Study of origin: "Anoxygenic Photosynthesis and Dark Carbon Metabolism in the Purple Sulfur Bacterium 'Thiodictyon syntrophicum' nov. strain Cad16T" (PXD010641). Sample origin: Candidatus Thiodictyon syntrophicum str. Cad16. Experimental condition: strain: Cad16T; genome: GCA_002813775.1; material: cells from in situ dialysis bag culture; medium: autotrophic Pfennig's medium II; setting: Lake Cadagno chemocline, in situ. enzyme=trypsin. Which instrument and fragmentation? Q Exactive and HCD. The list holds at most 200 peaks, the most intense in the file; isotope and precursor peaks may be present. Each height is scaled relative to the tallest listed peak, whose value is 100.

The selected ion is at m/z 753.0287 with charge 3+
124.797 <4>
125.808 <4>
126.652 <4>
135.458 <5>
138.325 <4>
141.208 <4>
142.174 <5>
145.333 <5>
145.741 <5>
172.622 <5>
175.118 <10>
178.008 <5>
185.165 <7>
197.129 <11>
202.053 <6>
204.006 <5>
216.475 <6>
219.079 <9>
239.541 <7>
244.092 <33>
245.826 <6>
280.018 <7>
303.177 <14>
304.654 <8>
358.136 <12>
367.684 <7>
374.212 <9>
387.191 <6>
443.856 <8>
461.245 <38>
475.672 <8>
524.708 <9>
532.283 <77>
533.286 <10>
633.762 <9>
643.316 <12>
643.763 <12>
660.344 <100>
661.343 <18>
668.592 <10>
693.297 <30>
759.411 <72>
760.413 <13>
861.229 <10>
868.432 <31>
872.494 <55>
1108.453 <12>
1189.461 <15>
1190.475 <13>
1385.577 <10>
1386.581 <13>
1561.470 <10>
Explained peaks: 175.118 is y1, 197.129 is internal PV, 219.079 is b2, 303.177 is y3, 374.212 is y4, 461.245 is y5, 532.283 is y6, 533.286 is y6 isotope, 643.316 is y7-NH3, 643.763 is b12++, 660.344 is y7, 661.343 is y7 isotope, 693.297 is b13++, 759.411 is y8, 760.413 is y8 isotope, 872.494 is y9, 1189.461 is b11, 1190.475 is b11 isotope, 1385.577 is b13, 1386.581 is b13 isotope
Leading candidate: AM(ox)MQAAHETDSPVIVQASAGAR
Reliability: probable
Monoisotopic mass: 2256.0627 Da
Precursor mass error: +0.7 ppm
Matched intensity: 67%
Bond coverage: 11 of 21
Taxon: Candidatus Thiodictyon
Neutral mass: 2256.064 Da
Order taken from the database: A1-M2, M3-S11, G20-A21